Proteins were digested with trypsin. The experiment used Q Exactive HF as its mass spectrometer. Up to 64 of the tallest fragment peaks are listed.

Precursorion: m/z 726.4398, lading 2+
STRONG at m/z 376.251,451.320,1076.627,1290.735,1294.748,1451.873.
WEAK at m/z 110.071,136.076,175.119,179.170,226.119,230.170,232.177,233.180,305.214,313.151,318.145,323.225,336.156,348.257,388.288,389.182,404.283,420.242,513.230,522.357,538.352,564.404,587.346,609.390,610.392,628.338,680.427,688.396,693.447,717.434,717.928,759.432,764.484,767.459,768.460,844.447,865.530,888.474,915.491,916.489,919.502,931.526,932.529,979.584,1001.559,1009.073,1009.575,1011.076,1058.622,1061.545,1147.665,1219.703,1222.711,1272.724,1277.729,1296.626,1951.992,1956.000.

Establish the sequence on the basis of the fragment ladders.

The neutral mass calculated from the precursor m/z 726.4398 and charge 2+ is 1450.865 Da.

Stepping through the y ions from the C-terminus, beginning from water plus a proton (19.018):
y1 451.320: +432.302 = K(+304.21)
y2 564.404: +113.084 = L/I
y3 693.447: +129.043 = E
y4 764.484: +71.037 = A
y5 865.530: +101.046 = T
y7 1076.627: +211.097 = a mass that would fit N + P
Last y ion to MH+: 375.25 = A with the terminal +304.21

We read the b series from the N-terminus, starting from a proton (1.007):
b1 376.251: +375.244 = A with the terminal +304.21
b3 587.346: +211.095 = a mass that would fit N + P
b4 688.396: +101.050 = T
b5 759.432: +71.036 = A
b6 888.474: +129.042 = E
b7 1001.559: +113.085 = L/I
From the last b ion to the whole peptide (MH+, less water): 432.30 = K(+304.21)

From these steps alone: [+304.2071]-A{211.095}TAELK[+304.2071]. Any L could be I.

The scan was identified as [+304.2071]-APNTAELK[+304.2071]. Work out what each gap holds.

PN weighs 211.096, for the gap of 211.095.
Peptide mass: 1450.864 Da (calculated).

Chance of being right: 0.99
Fragment ions: 1451.873 prec, 1076.627 y7, 376.251 b1, 451.320 y1, 348.257 a1, 305.214 cleaved tag, 888.474 b6, 564.404 y2, 693.447 y3, 1001.559 b7, 764.484 y4, 865.530 y5, 759.432 b5, 688.396 b4, 587.346 b3, 513.230 internal-PNTAE, 1058.622 y7-H2O, 717.928 prec-NH3(2+), 717.434 prec-H2O(2+), 313.151 internal-PNT